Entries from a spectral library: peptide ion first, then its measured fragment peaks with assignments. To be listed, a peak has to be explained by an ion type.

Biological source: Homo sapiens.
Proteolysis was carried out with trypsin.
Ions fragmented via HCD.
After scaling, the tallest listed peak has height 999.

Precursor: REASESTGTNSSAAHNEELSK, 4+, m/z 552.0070
#1 [927.461,80] <y8>
#2 [856.415,105] <y7>
#3 [743.336,58] <b7-H2O>
#4 [719.362,207] <y6>
#5 [702.337,66] <y6-NH3>
#6 [660.297,252] <b6>
#7 [642.290,454] <b6-H2O>
#8 [632.304,81] <a6>
#9 [605.320,85] <y5>
#10 [573.264,999] <b5>
#11 [556.244,54] <b5-NH3>
#12 [545.271,256] <a5>
#13 [476.273,82] <y4>
#14 [444.221,690] <b4>
#15 [426.210,392] <b4-H2O>
#16 [416.227,89] <a4>
#17 [357.188,334] <b3>
#18 [347.230,100] <y3>
#19 [329.193,104] <a3>
#20 [234.145,254] <y2>
#21 [216.135,65] <y2-H2O>
#22 [216.098,61] <int. TN>
#23 [159.077,53] <int. AS>
#24 [147.114,243] <y1>
#25 [131.082,33] <int. AS-CO>
#26 [130.087,110] <y1-NH3>
#27 [129.103,230] <y1-H2O>
#28 [110.072,217] <imm H>
Confidence: almost certain, 99%

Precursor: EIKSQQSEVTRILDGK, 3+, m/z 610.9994
#1 [1245.684,32] <y11>
#2 [1117.617,78] <y10>
#3 [1030.577,16] <y9>
#4 [901.544,39] <y8>
#5 [805.931,44] <b14-H2O++ 13C>
#6 [805.430,34] <b14-H2O++>
#7 [802.475,43] <y7>
#8 [795.436,87] <y14++ 13C>
#9 [794.932,76] <y14++>
#10 [786.423,16] <y14-NH3++>
#11 [730.887,142] <y13++>
#12 [722.375,30] <y13-NH3++>
#13 [678.862,30] <y12-NH3++>
#14 [623.343,32] <y11++>
#15 [614.832,27] <y11-NH3++>
#16 [605.334,71] <p-H2O+++ 13C>
#17 [605.003,46] <p-H2O+++>
#18 [568.310,35] <b5-H2O>
#19 [530.294,54] <y14+++>
#20 [440.247,50] <b4-H2O>
#21 [319.160,53] <y3>
#22 [215.138,241] <a2>
#23 [204.134,347] <y2>
#24 [187.108,65] <y2-NH3>
#25 [186.123,60] <y2-H2O>
#26 [147.112,100] <y1>
#27 [130.086,82] <y1-NH3>
#28 [129.102,999] <y1-H2O>
Confidence: almost certain, 99%